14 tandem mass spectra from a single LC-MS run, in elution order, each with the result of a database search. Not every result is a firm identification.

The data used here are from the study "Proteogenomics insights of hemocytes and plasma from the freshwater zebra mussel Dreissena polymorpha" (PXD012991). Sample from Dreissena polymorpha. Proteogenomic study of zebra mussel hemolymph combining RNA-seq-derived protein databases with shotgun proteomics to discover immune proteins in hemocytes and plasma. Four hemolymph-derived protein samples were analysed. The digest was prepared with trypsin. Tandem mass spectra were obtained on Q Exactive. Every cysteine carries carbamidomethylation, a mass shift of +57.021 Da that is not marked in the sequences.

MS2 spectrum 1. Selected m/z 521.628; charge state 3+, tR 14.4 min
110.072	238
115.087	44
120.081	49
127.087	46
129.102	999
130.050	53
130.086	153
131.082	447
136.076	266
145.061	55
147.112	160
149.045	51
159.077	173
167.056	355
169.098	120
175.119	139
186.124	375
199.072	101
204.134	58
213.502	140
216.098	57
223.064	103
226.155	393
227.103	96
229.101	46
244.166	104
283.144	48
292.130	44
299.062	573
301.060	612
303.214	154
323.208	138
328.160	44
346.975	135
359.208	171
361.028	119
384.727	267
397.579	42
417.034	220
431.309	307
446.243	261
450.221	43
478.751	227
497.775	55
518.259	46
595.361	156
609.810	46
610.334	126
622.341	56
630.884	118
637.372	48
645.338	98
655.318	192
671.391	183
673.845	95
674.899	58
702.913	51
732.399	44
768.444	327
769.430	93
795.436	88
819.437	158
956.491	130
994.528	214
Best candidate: SAGKPKPEPPKPAMK, firm, 99%
Modifications: none | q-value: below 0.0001 | Protein match: Uncharacterized protein (DPMN_130614, A0A9D4HBB2)
What each peak is: 147.11 is y1 | 446.24 is y4 | 671.39 is y6 | 768.44 is y7 | 384.73 is y7++ | 497.78 is y9++ | 159.08 is b2 | 216.10 is b3 | 795.44 is b8 | 129.10 is y1-H2O | 130.09 is y1-NH3 | 131.08 is a2 | 323.21 is internal PKP | 622.34 is internal PPKPAM

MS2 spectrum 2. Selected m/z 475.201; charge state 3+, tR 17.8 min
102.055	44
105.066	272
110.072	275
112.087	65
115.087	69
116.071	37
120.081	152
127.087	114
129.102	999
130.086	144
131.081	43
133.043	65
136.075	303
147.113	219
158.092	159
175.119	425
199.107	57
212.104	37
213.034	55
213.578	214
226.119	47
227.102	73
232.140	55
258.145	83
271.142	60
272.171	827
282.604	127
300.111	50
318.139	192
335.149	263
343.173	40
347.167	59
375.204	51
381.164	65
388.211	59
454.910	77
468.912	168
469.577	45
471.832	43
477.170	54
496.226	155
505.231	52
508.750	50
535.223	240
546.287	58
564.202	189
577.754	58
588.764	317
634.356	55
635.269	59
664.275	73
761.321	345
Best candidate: SCCRVPEAECR, firm, 99%
Modifications: only the fixed ones | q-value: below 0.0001 | Protein match: Tetraspanin (DPMN_190152, A0A9D4DVE7)
What each peak is: 175.12 is y1 | 335.15 is y2 | 535.22 is y4 | 664.28 is y5 | 761.32 is y6 | 381.16 is y6++ | 508.75 is y8++ | 588.76 is y9++ | 564.20 is b4 | 282.60 is b4++ | 158.09 is y1-NH3 | 477.17 is internal CCR | 102.06 is imm(E) | 112.09 is imm(R-NH3) | 133.04 is imm(C(cam))

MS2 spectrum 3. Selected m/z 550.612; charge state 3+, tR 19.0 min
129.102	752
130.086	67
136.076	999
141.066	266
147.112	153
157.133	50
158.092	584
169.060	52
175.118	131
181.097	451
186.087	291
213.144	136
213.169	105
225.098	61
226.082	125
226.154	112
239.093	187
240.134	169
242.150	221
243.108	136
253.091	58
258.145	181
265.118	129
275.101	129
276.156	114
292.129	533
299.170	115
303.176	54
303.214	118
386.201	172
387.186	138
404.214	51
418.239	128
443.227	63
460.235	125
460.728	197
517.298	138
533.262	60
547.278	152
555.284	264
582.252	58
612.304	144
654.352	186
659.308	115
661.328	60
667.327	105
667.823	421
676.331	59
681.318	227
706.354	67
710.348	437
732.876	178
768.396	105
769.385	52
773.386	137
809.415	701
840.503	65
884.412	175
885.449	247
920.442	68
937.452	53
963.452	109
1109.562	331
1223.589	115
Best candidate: NAIQNPKDDHLQEK, firm, 99%
Modifications: none | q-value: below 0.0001 | Protein match: CYRIA/CYRIB Rac1 binding domain-containing protein (DPMN_083434, A0A9D3Y9B9)
What each peak is: 147.11 is y1 | 276.16 is y2 | 404.21 is y3 | 517.30 is y4 | 654.35 is y5 | 769.39 is y6 | 884.41 is y7 | 1109.56 is y9 | 555.28 is y9++ | 1223.59 is y10 | 612.30 is y10++ | 676.33 is y11++ | 732.88 is y12++ | 768.40 is y13++ | 186.09 is b2 | 299.17 is b3 | 129.10 is y1-H2O | 130.09 is y1-NH3 | 258.15 is y2-H2O | 386.20 is y3-H2O | 387.19 is y3-NH3 | 667.33 is y11-H2O++ | 667.82 is y11-NH3++ | 169.06 is b2-NH3 | 158.09 is a2 | 706.35 is internal PKDDHL

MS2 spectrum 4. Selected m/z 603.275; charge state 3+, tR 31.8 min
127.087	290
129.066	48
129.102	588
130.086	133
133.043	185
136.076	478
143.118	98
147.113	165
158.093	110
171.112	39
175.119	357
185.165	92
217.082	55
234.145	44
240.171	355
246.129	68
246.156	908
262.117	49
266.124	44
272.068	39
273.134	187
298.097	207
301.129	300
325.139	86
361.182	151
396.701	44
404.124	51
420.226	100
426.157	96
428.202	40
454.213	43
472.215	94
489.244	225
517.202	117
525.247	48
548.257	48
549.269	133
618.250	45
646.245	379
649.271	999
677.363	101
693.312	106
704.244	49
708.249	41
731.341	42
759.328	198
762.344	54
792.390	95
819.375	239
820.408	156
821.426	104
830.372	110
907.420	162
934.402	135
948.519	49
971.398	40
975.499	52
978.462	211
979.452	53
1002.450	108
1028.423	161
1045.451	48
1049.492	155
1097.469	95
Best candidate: HYTDELAADDKECIK, firm, 99%
Modifications: only the fixed ones | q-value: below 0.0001 | Protein match: Proteasome subunit alpha type (DPMN_070505, A0A9D3Z5F4)
What each peak is: 147.11 is y1 | 420.23 is y3 | 549.27 is y4 | 677.36 is y5 | 792.39 is y6 | 396.70 is y6++ | 907.42 is y7 | 454.21 is y7++ | 978.46 is y8 | 1049.49 is y9 | 525.25 is y9++ | 301.13 is b2 | 517.20 is b4 | 646.25 is b5 | 759.33 is b6 | 830.37 is b7 | 129.10 is y1-H2O | 130.09 is y1-NH3 | 273.13 is a2 | 618.25 is a5 | 133.04 is imm(C(cam)) | 136.08 is imm(Y)

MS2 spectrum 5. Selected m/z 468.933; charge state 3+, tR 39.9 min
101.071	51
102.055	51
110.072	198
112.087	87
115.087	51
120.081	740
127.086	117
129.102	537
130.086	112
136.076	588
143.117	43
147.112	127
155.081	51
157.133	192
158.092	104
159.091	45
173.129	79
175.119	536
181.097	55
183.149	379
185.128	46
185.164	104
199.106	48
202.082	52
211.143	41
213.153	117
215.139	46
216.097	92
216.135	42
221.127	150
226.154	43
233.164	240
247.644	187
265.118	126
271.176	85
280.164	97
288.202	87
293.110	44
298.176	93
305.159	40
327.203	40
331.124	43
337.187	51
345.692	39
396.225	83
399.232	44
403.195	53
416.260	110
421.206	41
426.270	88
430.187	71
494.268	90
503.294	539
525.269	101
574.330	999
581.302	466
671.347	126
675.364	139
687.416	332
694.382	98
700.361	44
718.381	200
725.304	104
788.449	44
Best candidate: YEKPTVLASQIR, firm, 99%
Modifications: none | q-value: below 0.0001 | Protein match: Uncharacterized protein (DPMN_113168, A0A9D4KHY8)
What each peak is: 175.12 is y1 | 288.20 is y2 | 416.26 is y3 | 503.29 is y4 | 574.33 is y5 | 687.42 is y6 | 293.11 is b2 | 421.21 is b3 | 718.38 is b6 | 158.09 is y1-NH3 | 271.18 is y2-NH3 | 399.23 is y3-NH3 | 403.20 is b3-H2O | 700.36 is b6-H2O | 265.12 is a2 | 280.16 is internal PTV-H2O | 298.18 is internal PTV | 327.20 is internal KPT | 426.27 is internal KPTV | 101.07 is imm(Q) | 102.06 is imm(E) | 112.09 is imm(R-NH3) | 136.08 is imm(Y)

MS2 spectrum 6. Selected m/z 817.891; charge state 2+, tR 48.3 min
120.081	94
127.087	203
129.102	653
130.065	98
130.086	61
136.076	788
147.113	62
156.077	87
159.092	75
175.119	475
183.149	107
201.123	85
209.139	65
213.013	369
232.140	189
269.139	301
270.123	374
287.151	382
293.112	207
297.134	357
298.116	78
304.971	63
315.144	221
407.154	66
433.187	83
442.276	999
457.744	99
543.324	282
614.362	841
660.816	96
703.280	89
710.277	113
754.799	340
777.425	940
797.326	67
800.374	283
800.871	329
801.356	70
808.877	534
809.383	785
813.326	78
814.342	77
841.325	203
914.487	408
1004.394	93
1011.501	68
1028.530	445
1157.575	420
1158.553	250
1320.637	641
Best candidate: QWYENHYATPLGR, firm, 99%
Modifications: none | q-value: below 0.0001
What each peak is: 175.12 is y1 | 232.14 is y2 | 442.28 is y4 | 543.32 is y5 | 614.36 is y6 | 777.43 is y7 | 914.49 is y8 | 457.74 is y8++ | 1028.53 is y9 | 1157.58 is y10 | 1320.64 is y11 | 660.82 is y11++ | 315.14 is b2 | 1011.50 is y9-NH3 | 297.13 is b2-H2O | 298.12 is b2-NH3 | 703.28 is b5-H2O | 841.33 is b6-NH3 | 1004.39 is b7-NH3 | 287.15 is a2 | 808.88 is p-H2O++ | 809.38 is p-NH3++ | 293.11 is internal YE | 407.15 is internal YEN | 136.08 is imm(Y) | 159.09 is imm(W)

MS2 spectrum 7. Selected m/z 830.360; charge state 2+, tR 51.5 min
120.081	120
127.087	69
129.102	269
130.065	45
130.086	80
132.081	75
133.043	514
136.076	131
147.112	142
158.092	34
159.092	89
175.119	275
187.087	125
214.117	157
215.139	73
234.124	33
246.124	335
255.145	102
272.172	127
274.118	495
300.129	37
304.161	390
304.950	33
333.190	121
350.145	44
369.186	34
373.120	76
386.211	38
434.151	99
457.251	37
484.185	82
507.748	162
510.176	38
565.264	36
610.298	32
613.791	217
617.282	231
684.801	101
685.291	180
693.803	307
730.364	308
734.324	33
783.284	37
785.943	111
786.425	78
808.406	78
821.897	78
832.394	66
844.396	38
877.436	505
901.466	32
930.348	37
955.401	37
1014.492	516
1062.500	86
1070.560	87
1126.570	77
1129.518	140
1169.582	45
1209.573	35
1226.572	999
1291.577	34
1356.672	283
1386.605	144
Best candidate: SWCPDHFICANPR, firm, 99%
Modifications: only the fixed ones | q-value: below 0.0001 | Protein match: PDZ and LIM domain protein Zasp (DPMN_030916, A0A9D4RGT9)
What each peak is: 175.12 is y1 | 272.17 is y2 | 386.21 is y3 | 457.25 is y4 | 617.28 is y5 | 730.36 is y6 | 877.44 is y7 | 1014.49 is y8 | 507.75 is y8++ | 1129.52 is y9 | 565.26 is y9++ | 1226.57 is y10 | 613.79 is y10++ | 1386.61 is y11 | 693.80 is y11++ | 274.12 is b2 | 434.15 is b3 | 783.28 is b6 | 930.35 is b7 | 158.09 is y1-NH3 | 255.15 is y2-NH3 | 369.19 is y3-NH3 | 684.80 is y11-H2O++ | 685.29 is y11-NH3++ | 246.12 is a2 | 350.15 is internal PDH | 373.12 is internal CPD | 510.18 is internal CPDH | 610.30 is internal PDHFI | 120.08 is imm(F) | 133.04 is imm(C(cam)) | 159.09 is imm(W)

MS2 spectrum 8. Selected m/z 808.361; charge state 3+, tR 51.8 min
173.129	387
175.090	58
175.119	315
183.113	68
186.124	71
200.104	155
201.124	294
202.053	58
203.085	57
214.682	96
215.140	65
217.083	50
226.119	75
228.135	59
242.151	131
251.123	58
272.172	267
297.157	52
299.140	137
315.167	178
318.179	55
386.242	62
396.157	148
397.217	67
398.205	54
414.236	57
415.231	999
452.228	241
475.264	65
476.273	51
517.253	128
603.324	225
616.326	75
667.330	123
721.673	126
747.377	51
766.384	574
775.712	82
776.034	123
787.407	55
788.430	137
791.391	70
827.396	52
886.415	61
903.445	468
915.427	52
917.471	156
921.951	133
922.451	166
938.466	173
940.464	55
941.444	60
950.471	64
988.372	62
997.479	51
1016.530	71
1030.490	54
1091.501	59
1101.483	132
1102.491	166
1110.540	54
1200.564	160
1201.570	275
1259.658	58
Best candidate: AQGSDHGYGDM[+15.9949]SGNLEIM[+15.9949]IPGNK, good, 90%
Modifications: oxidation on M11 and oxidation on M18 | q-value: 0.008
What each peak is: 318.18 is y3 | 415.23 is y4 | 788.43 is y7 | 917.47 is y8 | 200.10 is b2 | 988.37 is b10 | 397.22 is y4-H2O | 398.21 is y4-NH3

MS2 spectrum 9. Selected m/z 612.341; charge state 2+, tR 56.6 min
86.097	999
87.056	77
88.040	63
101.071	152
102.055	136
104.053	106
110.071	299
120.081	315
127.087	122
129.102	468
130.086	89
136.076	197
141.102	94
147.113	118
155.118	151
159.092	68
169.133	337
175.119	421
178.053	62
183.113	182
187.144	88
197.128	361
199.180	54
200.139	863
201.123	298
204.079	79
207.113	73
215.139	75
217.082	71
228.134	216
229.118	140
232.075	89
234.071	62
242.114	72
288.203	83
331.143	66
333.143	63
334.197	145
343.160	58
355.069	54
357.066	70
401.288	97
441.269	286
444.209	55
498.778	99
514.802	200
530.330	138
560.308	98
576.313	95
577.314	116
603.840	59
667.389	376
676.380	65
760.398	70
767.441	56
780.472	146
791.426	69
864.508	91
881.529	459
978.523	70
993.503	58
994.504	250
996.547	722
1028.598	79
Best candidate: NIDTLHELLR, firm, 99%
Modifications: none | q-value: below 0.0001
What each peak is: 175.12 is y1 | 288.20 is y2 | 401.29 is y3 | 530.33 is y4 | 667.39 is y5 | 334.20 is y5++ | 780.47 is y6 | 881.53 is y7 | 996.55 is y8 | 498.78 is y8++ | 228.13 is b2 | 343.16 is b3 | 444.21 is b4 | 87.06 is a1 | 200.14 is a2 | 187.14 is internal TL-CO | 197.13 is internal TL-H2O | 201.12 is internal ID-CO | 215.14 is internal TL | 217.08 is internal DT | 229.12 is internal ID | 86.10 is imm(L/I) | 88.04 is imm(D) | 102.06 is imm(E) | 110.07 is imm(H)

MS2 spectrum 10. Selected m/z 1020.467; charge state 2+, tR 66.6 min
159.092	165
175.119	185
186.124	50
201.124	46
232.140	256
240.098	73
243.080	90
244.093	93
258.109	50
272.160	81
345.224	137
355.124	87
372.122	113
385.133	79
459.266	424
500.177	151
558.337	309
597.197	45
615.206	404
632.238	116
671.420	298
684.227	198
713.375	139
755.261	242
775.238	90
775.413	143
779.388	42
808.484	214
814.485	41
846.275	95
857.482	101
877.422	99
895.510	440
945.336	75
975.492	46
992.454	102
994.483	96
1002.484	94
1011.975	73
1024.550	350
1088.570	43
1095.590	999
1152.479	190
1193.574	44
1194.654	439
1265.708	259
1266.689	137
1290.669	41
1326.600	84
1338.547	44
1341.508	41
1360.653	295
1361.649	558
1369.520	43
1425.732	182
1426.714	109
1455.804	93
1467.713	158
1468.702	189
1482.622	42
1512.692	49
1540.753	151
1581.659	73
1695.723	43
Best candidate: [-17.0265]-QMEQDCAVAESHLVNIGR, firm, 99%
Modifications: cyclisation to pyroglutamate on the N-terminus | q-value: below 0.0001 | Protein match: F-actin-capping protein subunit beta (DPMN_120165, A0A9D4GMS8)
What each peak is: 175.12 is y1 | 232.14 is y2 | 345.22 is y3 | 459.27 is y4 | 558.34 is y5 | 671.42 is y6 | 808.48 is y7 | 895.51 is y8 | 1024.55 is y9 | 1095.59 is y10 | 1194.65 is y11 | 1265.71 is y12 | 1425.73 is y13 | 713.38 is y13++ | 1540.75 is y14 | 243.08 is b2 | 372.12 is b3 | 500.18 is b4 | 615.21 is b5 | 775.24 is b6 | 846.28 is b7 | 945.34 is b8 | 1369.52 is b12 | 1581.66 is b14 | 1695.72 is b15 | 597.20 is b5-H2O | 240.10 is internal EQ-H2O | 244.09 is internal QD | 258.11 is internal EQ

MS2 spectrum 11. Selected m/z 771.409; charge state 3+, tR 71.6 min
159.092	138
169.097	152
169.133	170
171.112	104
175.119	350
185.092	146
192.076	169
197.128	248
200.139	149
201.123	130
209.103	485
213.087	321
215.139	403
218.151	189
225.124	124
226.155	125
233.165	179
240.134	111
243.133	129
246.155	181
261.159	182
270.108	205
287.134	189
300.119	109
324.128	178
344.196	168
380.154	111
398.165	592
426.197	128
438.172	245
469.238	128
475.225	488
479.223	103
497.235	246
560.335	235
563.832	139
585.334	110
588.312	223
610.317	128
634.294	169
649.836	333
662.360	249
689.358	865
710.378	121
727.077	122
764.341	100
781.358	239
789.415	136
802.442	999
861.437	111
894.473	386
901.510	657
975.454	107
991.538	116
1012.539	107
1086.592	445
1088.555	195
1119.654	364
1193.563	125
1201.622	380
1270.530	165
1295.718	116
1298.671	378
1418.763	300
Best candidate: AHDNPVFLPSDPKYTWILAK, good, 90%
Modifications: none | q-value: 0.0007
What each peak is: 218.15 is y2 | 1119.65 is y9 | 560.34 is y9++ | 1418.76 is y12 | 209.10 is b2 | 324.13 is b3 | 438.17 is b4 | 634.29 is b6 | 781.36 is b7 | 1193.56 is b11 | 200.14 is y2-H2O | 201.12 is y2-NH3 | 764.34 is b7-NH3 | 159.09 is imm(W)

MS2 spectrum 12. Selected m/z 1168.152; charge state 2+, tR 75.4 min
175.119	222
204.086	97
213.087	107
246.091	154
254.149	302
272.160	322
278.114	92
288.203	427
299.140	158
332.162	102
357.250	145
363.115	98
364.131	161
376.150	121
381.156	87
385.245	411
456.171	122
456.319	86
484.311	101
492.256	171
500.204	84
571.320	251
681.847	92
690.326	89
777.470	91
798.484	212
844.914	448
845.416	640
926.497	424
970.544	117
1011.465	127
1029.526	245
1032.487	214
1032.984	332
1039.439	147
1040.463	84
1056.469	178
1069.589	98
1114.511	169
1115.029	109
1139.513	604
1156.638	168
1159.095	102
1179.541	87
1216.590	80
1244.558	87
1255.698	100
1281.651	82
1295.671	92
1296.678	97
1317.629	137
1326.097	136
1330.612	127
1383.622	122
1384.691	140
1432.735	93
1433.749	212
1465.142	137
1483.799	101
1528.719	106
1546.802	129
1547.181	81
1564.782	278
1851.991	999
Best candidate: ASLLVPGDVVEVSVGDKVPADIR, firm, 99%
Modifications: none | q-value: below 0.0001 | Protein match: P-type Ca(2+) transporter (DPMN_011761, A0A9D4N6R8)
What each peak is: 175.12 is y1 | 288.20 is y2 | 571.32 is y5 | 798.48 is y7 | 970.54 is y9 | 1069.59 is y10 | 1156.64 is y11 | 1255.70 is y12 | 1483.80 is y14 | 1851.99 is y18 | 926.50 is y18++ | 272.16 is b3 | 385.25 is b4 | 484.31 is b5 | 254.15 is b3-H2O | 357.25 is a4 | 456.32 is a5

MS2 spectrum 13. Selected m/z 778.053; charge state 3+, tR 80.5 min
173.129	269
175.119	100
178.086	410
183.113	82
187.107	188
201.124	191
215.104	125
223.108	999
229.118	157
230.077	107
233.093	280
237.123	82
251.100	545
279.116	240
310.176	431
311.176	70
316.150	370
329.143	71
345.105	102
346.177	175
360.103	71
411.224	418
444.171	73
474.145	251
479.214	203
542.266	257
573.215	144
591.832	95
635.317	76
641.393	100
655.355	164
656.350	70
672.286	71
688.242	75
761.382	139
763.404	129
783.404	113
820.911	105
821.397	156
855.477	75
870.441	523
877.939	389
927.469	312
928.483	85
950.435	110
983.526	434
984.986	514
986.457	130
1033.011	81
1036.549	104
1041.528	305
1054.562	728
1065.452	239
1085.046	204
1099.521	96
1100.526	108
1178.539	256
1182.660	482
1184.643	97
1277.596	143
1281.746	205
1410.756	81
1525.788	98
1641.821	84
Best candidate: YSLDVNDDEVKALSQLMTYK, firm, 99%
Modifications: none | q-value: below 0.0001 | Protein match: glutamate dehydrogenase [NAD(P)(+)] (DPMN_024306, A0A9D4LPJ0)
What each peak is: 310.18 is y2 | 411.22 is y3 | 542.27 is y4 | 655.36 is y5 | 783.40 is y6 | 870.44 is y7 | 983.53 is y8 | 1054.56 is y9 | 1182.66 is y10 | 591.83 is y10++ | 1410.76 is y12 | 1525.79 is y13 | 763.40 is y13++ | 820.91 is y14++ | 877.94 is y15++ | 927.47 is y16++ | 984.99 is y17++ | 1041.53 is y18++ | 1085.05 is y19++ | 251.10 is b2 | 479.21 is b4 | 1036.55 is y9-H2O | 1033.01 is y18-NH3++ | 233.09 is b2-H2O | 346.18 is b3-H2O | 223.11 is a2 | 173.13 is internal SL-CO | 183.11 is internal SL-H2O | 187.11 is internal DV-CO | 201.12 is internal SL | 215.10 is internal DV | 229.12 is internal LD | 230.08 is internal ND | 316.15 is internal SLD | 345.11 is internal NDD | 360.10 is internal DDE | 444.17 is internal DVND | 474.15 is internal NDDE

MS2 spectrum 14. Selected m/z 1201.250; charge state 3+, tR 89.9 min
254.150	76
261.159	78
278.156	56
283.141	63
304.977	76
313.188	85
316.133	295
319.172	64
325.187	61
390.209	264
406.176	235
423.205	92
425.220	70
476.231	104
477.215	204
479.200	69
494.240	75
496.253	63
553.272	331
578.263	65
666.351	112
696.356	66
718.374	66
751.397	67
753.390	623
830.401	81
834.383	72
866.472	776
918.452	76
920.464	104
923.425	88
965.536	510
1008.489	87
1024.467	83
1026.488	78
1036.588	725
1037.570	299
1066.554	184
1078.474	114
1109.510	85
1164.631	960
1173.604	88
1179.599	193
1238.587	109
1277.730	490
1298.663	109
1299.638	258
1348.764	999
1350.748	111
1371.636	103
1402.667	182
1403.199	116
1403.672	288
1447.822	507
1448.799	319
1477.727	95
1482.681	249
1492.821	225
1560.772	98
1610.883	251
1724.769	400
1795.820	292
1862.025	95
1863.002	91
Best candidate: EKM[+15.9949]TQIM[+15.9949]FETFNCPAMYVAIQAVLSLYASGR, tentative, 50% or EKMTQIM[+15.9949]FETFNCPAM[+15.9949]YVAIQAVLSLYASGR, speculative, 25% or EKM[+15.9949]TQIMFETFNCPAM[+15.9949]YVAIQAVLSLYASGR, speculative, 10%
What each peak is, assuming the first: 319.17 is y3 | 390.21 is y4 | 553.27 is y5 | 666.35 is y6 | 753.39 is y7 | 866.47 is y8 | 965.54 is y9 | 1036.59 is y10 | 1164.63 is y11 | 1277.73 is y12 | 1348.76 is y13 | 1447.82 is y14 | 1610.88 is y15 | 425.22 is y8-NH3++ | 830.40 is b7-CH4SO | 1024.47 is b8-NH3 | 313.19 is internal AIQ